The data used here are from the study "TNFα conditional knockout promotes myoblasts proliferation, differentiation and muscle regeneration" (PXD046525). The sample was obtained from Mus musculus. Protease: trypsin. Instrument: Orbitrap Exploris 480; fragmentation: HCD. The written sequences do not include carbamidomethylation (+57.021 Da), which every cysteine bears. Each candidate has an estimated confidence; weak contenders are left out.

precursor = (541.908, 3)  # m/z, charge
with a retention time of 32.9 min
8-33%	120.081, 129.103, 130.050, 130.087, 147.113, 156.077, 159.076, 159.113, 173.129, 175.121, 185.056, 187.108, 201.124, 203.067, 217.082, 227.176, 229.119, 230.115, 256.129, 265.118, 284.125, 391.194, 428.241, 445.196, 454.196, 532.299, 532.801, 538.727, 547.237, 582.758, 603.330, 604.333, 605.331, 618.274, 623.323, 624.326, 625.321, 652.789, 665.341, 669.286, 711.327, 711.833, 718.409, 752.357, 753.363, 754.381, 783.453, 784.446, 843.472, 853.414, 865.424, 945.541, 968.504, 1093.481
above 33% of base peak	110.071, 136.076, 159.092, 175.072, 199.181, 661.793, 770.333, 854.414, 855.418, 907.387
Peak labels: 175.12 (y1); 391.19 (y3); 669.29 (y5); 770.33 (y6); 907.39 (y7); 454.20 (y7^2); 1093.48 (y8); 547.24 (y8^2); 582.76 (y9^2); 618.27 (y10^2); 661.79 (y11^2); 711.33 (y12^2); 203.07 (b2); 445.20 (y7-H2O^2); 538.73 (y8-NH3^2); 652.79 (y11-H2O^2); 185.06 (b2-H2O); 284.13 (b3-H2O); 175.07 (a2); 159.08 (int(SA)); 159.11 (int(SV-CO)); 187.11 (int(SV)); 217.08 (int(DT)); 230.12 (int(SAA)); 265.12 (int(TY)); 110.07 (imm. H); 136.08 (imm. Y); 159.09 (imm. W); 711.83 (y12^2+i)
Leading candidate: DSVSAAWHTYDTDR
Match confidence: 0.99
Mods: none | Chemical formula: C69H98N20O26 | Cleavages seen: 10 of 13 | Protein's organism: Mus musculus | Residues whose order the peaks leave open: D1-S2, Y10-D11, T12-D13